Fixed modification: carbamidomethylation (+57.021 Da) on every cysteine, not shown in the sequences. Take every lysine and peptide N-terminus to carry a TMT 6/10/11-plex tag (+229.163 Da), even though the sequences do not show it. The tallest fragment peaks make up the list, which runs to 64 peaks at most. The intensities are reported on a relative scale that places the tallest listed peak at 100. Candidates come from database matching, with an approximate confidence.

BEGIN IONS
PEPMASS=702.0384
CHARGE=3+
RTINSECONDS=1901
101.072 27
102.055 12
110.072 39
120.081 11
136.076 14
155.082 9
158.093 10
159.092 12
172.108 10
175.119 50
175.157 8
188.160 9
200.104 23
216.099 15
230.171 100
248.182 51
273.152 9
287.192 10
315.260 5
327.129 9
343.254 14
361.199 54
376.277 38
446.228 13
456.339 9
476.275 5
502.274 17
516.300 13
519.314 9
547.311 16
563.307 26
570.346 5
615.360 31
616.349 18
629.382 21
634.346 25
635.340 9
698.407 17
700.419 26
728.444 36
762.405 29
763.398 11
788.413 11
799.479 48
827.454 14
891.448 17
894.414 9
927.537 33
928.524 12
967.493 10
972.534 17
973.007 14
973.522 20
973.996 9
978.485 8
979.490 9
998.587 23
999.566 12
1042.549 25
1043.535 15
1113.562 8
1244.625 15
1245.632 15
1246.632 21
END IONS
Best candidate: M[+15.9949]VSAQESQAQAILQQAR
ID confidence: very strong, 99%
Modified residues: oxidation on M1
Formula: C84[13C]4H151N26[15N]O30S
Share of listed intensity explained: 44%
Backbone bonds with an ion: 13 of 16
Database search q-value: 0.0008
Organism: Homo sapiens
Observed mass: 2103.093 Da
Termini: one end was not made by the enzyme
Order taken from the database: M1-V2, Q14-A16
Ions assigned: 101.072 -> Q immonium | 102.055 -> E immonium | 158.093 -> y1-NH3 | 175.119 -> y1 | 230.171 -> tag ion | 476.275 -> b2 | 502.274 -> y4 | 563.307 -> b3 | 570.346 -> b4-CH4SO | 615.360 -> y5 | 634.346 -> b4 | 698.407 -> b5-CH4SO | 728.444 -> y6 | 762.405 -> b5 | 799.479 -> y7 | 827.454 -> b6-CH4SO | 891.448 -> b6 | 927.537 -> y8 | 978.485 -> b7 | 979.490 -> b7 M+1 | 998.587 -> y9

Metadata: organism=Homo sapiens. Sample conditions: run type: fraction series; material: synovial tissue; mixed groups: rheumatoid arthritis pools and osteoarthritis pools; extract: high pH reversed-phase peptide fraction. Digestion: trypsin. Instrument: Q Exactive, HCD.